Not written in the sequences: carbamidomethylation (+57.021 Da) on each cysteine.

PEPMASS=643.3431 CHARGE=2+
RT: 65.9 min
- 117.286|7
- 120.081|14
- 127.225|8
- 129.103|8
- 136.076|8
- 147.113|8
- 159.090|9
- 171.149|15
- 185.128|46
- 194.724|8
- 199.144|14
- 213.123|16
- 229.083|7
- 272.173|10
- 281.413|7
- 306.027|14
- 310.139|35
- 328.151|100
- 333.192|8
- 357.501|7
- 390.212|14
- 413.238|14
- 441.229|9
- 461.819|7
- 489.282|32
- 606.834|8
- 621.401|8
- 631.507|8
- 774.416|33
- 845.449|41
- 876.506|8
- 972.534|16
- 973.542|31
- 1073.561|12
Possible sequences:
#1 (+26)-VSDLAGLDVGWK, probable
Modifications: an acetaldehyde adduct on the N-terminus
Calculated monoisotopic mass: 1284.6714 Da
Precursor error: +0.2 ppm
Share of listed intensity explained: 65%
Bond coverage: 8 of 11
From protein: Peroxisomal bifunctional enzyme (EHHADH, Q08426)
Protein's organism: Homo sapiens
Observed mass: 1284.672 Da
Ions assigned: 129.103 is y1-H2O+, 147.113 is y1+, 159.090 is immonium W, 185.128 is a2+, 213.123 is b2+, 310.139 is b3-H2O+, 328.151 is b3+, 333.192 is y2+, 390.212 is y3+, 413.238 is a4+, 441.229 is b4+, 489.282 is y4+, 774.416 is y7+, 845.449 is y8+, 1073.561 is y10+

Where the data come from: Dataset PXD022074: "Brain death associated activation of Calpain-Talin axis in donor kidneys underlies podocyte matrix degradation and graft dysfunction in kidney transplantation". The material is from Homo sapiens. Recorded for this sample: run type: fraction series; material: kidney cortex biopsy, pooled; fraction: gel slice 10. The proteins underwent trypsin digestion. Which instrument? Q Exactive HF.